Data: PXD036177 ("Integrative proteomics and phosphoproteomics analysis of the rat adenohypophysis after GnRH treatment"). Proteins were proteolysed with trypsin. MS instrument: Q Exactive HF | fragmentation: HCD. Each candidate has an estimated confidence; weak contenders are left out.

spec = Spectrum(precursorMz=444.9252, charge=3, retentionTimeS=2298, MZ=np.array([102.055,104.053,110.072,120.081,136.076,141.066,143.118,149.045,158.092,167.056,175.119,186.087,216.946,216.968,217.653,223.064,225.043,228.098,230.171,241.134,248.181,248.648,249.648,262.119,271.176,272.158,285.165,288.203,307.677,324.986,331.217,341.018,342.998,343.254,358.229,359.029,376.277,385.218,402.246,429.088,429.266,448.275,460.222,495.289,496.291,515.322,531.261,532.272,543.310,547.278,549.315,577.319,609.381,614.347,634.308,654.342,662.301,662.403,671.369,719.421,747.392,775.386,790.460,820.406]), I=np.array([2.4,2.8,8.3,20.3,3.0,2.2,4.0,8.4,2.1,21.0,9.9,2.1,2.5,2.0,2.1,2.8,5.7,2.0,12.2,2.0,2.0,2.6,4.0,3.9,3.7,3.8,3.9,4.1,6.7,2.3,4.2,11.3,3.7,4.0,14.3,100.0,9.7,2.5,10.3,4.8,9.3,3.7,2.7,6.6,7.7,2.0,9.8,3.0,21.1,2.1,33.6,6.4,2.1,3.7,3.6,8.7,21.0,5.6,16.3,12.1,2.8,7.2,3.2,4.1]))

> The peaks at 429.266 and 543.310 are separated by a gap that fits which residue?
The two peaks differ by 114.044; this matches asparagine (N), residue mass 114.043.

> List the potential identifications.
[TMT6plex]-QANAGLFNLR
Est. probability: 99%

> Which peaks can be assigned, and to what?
imm F	120.081
y1-NH3	158.092
y1	175.119
tag ion	230.171
y2-NH3	271.176
y2	288.203
b1	358.229
y3-NH3	385.218
y3	402.246
b2	429.266
b3	543.310
y4	549.315
b4	614.347
b5-NH3	654.342
y5	662.403
b5	671.369
y6	719.421
y7	790.460